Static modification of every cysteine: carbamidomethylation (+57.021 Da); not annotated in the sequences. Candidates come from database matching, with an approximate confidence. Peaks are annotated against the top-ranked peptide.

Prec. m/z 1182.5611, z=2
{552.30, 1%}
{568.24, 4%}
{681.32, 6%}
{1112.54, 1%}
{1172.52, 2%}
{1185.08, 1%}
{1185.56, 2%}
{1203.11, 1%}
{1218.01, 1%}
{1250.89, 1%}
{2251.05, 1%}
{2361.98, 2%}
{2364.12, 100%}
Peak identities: p (2364.12), b6 (681.32), b5 (568.24), y4 (552.30), y18 (2251.05)
Peptide: IHDSDIPEEYEEELLYEIK
Conf.: tentative, 60%
Neutral mass: 2363.108 Da

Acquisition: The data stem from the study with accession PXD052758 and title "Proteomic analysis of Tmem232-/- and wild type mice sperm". The sample analysed here came from Mus musculus. Experimental condition: material: sperm from caudal epididymis; time: 8 weeks old; multiplexed genotypes: Tmem232 knockout and wild type. The protease used was trypsin. Tandem mass spectra were obtained on timsTOF Pro. Where isotope peaks gave a fragment's charge, it was converted to its singly charged m/z.